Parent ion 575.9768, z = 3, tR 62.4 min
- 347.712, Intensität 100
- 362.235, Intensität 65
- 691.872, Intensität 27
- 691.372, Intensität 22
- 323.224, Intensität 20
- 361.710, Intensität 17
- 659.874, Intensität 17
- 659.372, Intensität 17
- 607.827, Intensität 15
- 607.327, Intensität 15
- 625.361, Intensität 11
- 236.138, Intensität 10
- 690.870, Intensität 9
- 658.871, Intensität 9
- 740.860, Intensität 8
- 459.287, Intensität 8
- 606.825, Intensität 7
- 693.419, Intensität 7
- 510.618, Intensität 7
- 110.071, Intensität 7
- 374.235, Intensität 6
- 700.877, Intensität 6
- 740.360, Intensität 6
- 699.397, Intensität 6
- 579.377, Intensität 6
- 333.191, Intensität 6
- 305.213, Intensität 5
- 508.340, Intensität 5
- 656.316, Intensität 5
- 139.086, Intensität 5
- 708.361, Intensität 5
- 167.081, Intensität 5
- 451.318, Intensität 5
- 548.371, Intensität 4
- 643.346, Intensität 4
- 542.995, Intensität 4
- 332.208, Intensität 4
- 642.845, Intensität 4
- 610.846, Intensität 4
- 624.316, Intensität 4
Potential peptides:
#1 [+304.2071]-S[+79.9663]PIDVHNAGK[+304.2071] - leaning
Observed mass: 1724.909 Da
Peak identities:
immonium H	110.071
intact tag	305.213
y1	451.318
y2	508.340
y3	579.377
y4	693.419
b4-H3PO4	699.397

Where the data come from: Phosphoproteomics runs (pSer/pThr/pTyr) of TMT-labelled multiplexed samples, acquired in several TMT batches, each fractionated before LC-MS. Conditions of this sample: fraction: 1. The digest was prepared with trypsin. MS2 fragmentation method: HCD.